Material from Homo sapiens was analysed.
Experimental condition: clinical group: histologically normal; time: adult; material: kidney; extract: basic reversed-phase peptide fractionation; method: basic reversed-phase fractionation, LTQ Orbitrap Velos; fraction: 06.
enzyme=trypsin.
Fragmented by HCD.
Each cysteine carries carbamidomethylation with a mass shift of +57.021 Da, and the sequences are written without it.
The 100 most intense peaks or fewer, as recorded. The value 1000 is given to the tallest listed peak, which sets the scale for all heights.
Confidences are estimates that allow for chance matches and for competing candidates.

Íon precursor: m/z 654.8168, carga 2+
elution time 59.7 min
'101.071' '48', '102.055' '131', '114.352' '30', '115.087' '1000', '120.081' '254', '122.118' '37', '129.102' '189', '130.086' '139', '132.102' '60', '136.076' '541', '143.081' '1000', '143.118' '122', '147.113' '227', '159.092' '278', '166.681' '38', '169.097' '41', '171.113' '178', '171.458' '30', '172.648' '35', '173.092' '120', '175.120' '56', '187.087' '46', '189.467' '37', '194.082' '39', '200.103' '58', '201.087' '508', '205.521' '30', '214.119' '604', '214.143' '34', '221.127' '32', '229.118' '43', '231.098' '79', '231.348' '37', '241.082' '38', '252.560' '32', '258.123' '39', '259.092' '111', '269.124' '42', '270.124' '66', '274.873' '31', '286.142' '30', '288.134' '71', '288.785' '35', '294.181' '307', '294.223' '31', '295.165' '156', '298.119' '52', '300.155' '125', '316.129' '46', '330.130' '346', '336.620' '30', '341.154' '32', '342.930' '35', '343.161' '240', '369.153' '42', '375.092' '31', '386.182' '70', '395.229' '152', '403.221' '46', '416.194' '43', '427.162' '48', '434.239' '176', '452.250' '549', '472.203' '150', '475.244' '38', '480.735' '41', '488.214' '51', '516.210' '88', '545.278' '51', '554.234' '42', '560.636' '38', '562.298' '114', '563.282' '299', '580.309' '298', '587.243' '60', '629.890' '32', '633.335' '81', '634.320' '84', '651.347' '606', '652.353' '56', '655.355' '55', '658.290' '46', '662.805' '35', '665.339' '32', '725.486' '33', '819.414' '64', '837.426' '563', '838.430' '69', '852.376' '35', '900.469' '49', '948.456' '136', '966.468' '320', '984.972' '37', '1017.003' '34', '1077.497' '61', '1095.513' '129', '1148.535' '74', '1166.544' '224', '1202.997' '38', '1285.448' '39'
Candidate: (carb)-VAEEWAQGTFK
Reliability: 0.99
Mods: carbamylation on the N-terminus | Molecular formula: C59H85N15O19 | Error: +3.4 ppm | Bonds covered: 10 of 10 | Source protein: Argininosuccinate lyase (ASL, P04424) | Order not shown by the fragments: none
Annotated peaks: 147.11 y1; 294.18 y2; 395.23 y3; 452.25 y4; 580.31 y5; 651.35 y6; 837.43 y7; 966.47 y8; 1095.51 y9; 1166.54 y10; 143.08 b1; 214.12 b2; 343.16 b3; 472.20 b4; 658.29 b5; 129.10 y1-H2O; 130.09 y1-NH3; 434.24 y4-H2O; 562.30 y5-H2O; 563.28 y5-NH3; 633.34 y6-H2O; 634.32 y6-NH3; 819.41 y7-H2O; 948.46 y8-H2O; 1077.50 y9-H2O; 1148.54 y10-H2O; 115.09 a1; 173.09 AE-CO internal; 200.10 AQ internal; 201.09 AE internal; 231.10 EE-CO internal; 241.08 EE-H2O internal; 258.12 WA internal; 259.09 EE internal; 288.13 EW-CO internal; 298.12 EW-H2O internal; 316.13 EW internal; 330.13 AEE internal; 386.18 WAQ internal; 516.21 AEEW internal; 101.07 imm(Q); 102.06 imm(E); 120.08 imm(F); 159.09 imm(W); 652.35 y6 13C; 838.43 y7 13C